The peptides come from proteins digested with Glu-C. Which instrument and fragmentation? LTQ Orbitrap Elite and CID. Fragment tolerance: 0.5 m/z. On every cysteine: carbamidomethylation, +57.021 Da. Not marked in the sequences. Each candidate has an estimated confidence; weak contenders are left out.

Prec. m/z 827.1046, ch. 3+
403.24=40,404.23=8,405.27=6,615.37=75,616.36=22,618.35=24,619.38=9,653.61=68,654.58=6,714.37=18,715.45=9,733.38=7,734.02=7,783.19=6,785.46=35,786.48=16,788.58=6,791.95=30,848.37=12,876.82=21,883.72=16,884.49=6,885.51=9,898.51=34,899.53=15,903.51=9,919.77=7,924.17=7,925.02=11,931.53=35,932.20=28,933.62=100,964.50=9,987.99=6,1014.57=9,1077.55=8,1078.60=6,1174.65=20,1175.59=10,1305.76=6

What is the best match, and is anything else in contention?
NVKYLPGIECPPNVIAVPDVRE
Est. probability: 99%
Next best: none in contention

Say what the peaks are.
615.37: y(5)+; 653.61: y(12)++; 403.24: y(3)+; 785.46: y(7)+; 931.53: y(17)++; 898.51: y(8)+; 618.35: b(5)+; 616.36: y(5)+ isotope; 1174.65: b(10)+; 714.37: y(6)+; 883.72: b(16)++; 786.48: y(7)+ isotope; 899.53: y(8)+ isotope; 848.37: b(15)++; 1175.59: b(10)+ isotope; 619.38: b(5)+ isotope; 1014.57: b(9)+; 885.51: b(8)+; 404.23: y(3)+ isotope; 924.17: b(17)-H2O++; 1305.76: y(12)+; 987.99: y(18)++

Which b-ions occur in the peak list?
b5, b8, b9, b10, b15 and b16.

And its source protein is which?
Glycerol-3-phosphate dehydrogenase [NAD(+)] 1 (gpd1, P21696), residues 84 to 105.